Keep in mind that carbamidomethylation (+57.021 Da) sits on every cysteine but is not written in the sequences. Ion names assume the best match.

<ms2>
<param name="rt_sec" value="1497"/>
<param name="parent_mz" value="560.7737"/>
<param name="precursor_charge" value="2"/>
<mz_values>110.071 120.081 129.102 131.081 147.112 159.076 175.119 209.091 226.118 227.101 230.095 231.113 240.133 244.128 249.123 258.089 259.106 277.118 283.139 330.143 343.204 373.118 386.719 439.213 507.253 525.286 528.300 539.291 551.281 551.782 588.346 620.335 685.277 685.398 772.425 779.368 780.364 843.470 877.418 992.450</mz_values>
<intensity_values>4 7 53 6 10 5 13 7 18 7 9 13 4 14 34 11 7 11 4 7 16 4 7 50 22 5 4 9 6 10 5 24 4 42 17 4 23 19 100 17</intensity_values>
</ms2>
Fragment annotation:
- 877.418: y8
- 439.213: y8 2+
- 620.335: y6
- 780.364: y7
- 507.253: y5
- 226.118: b2-H2O
- 992.450: y9
- 244.128: b2
- 175.119: y1
- 258.089: PC internal
- 230.095: PC-CO internal
- 227.101: b2-NH3
- 373.118: DPC internal
Proposed peptide: KDPCLGSTSR (confidence 0.99)
Mods: only the fixed ones; Calculated mass: 1119.5343 Da; Precursor mass error: -1.3 ppm; Intensity explained: 49%; Cleavages seen: 6 of 9; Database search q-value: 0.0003; Source protein: Stabilin-2 (Stab2, Q8R4U0); Organism: Mus musculus; Observed mass: 1119.533 Da
Looks chimeric with: EFASPGQQKK/2 at m/z 560.29, with y1 147.112, b2 277.118, y5 588.346, y6 685.398, y7 772.425, y8 843.470

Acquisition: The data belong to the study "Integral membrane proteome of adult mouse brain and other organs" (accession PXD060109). Species of origin: Mus musculus. Recorded for this sample: genotype: wild type; material: spleen; extract: integral membrane fraction (carbonate-extracted); time: adult. The digesting enzyme was trypsin.